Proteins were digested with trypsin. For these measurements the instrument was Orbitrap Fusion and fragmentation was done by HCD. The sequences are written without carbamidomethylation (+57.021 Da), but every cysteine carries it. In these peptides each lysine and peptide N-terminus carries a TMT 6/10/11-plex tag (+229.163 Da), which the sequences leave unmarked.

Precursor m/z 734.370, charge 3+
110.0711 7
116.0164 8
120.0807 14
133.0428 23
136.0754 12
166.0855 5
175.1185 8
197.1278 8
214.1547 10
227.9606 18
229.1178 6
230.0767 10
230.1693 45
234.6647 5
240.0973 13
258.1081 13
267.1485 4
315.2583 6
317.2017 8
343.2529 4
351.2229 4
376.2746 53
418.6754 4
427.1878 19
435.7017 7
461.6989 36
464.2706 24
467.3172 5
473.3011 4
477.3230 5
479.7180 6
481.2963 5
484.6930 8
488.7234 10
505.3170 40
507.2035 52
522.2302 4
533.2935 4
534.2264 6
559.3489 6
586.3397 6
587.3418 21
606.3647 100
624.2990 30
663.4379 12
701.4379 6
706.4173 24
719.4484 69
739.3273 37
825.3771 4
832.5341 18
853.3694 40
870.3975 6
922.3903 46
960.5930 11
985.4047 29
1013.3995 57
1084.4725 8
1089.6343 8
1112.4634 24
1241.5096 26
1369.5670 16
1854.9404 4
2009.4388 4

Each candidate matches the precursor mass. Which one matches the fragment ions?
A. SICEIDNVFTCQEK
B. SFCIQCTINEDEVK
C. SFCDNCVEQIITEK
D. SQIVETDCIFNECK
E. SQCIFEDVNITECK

C, which is SFCDNCVEQIITEK. Tally of matched b and y ions: 3 for A, 4 for B, 16 for C, 2 for D and 2 for E.

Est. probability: 0.99
Fragment assignments:
606.3647  y3
719.4484  y4
1013.3995  b6
376.2746  y1
230.1693  intact tag
853.3694  b5
505.3170  y2
739.3273  b4
624.2990  b3
985.4047  a6
1241.5096  b8
1112.4634  b7
464.2706  b2
133.0428  immonium C(cam)
832.5341  y5
1369.5670  b9
120.0807  immonium F
240.0973  EQ-H2O internal
258.1081  EQ internal
960.5930  y6
230.0767  DN internal
1084.4725  a7
1089.6343  y7
317.2017  b1
701.4379  y4-H2O
229.1178  VE internal
586.3397  y8-NH3 2+
825.3771  a5
351.2229  y4-H2O 2+